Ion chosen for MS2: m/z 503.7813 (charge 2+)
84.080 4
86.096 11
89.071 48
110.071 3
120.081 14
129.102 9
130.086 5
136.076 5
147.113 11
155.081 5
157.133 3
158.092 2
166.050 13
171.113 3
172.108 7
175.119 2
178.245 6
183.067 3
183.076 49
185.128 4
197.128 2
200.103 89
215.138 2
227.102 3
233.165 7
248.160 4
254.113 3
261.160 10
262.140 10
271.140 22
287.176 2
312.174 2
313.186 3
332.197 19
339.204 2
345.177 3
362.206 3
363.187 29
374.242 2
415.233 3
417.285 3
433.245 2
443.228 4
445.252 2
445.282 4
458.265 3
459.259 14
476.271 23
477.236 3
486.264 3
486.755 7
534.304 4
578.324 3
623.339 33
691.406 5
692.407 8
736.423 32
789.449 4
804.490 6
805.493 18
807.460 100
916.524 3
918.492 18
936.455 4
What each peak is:
| m/z | ion |
|---|---|
| 147.113 | y1 +K |
| 262.140 | y2 +D |
| 363.187 | y3 +T |
| 476.271 | y4 +L |
| 623.339 | y5 +F |
| 312.174 | y5²⁺ |
| 736.423 | y6 +L |
| 807.460 | y7 +A |
| 200.103 | b2 +AQ |
| 271.140 | b3 +A |
| 129.102 | y1-H2O |
| 130.086 | y1-NH3 |
| 345.177 | y3-H2O |
| 458.265 | y4-H2O |
| 789.449 | y7-H2O |
| 918.492 | y8-NH3 |
| 459.259 | y8-H2O²⁺ |
| 183.076 | b2-NH3 |
| 254.113 | b3-NH3 |
| 172.108 | a2 |
| 157.133 | internal AL-CO |
| 185.128 | internal AL |
| 197.128 | internal LT-H2O |
| 215.138 | internal LT |
| 233.165 | internal LF-CO |
| 261.160 | internal LF |
| 313.186 | internal QAL |
| 332.197 | internal ALF |
| 362.206 | internal FLT |
| 374.242 | internal LFL |
| 445.282 | internal ALFL |
| 477.236 | internal FLTD |
| 84.080 | K-NH3 immonium |
| 86.096 | L/I immonium |
| 120.081 | F immonium |
Call: AQALFLTDK
Confidence in the match: secure
Formula: C46H75N11O14; Calculated mass: 1005.5495 Da; Error: -1.4 ppm; Matched intensity: 76%; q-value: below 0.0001; Residues the ladder does not order: A1-Q2

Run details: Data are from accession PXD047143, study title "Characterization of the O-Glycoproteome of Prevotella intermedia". Origin (species): Prevotella intermedia ATCC 25611 = DSM 20706. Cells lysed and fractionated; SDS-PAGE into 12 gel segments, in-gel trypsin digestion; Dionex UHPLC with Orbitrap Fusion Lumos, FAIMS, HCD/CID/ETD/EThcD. Sample conditions: strain: ATCC 25611. Proteins were cut into peptides with trypsin. The instrument was Orbitrap Fusion Lumos.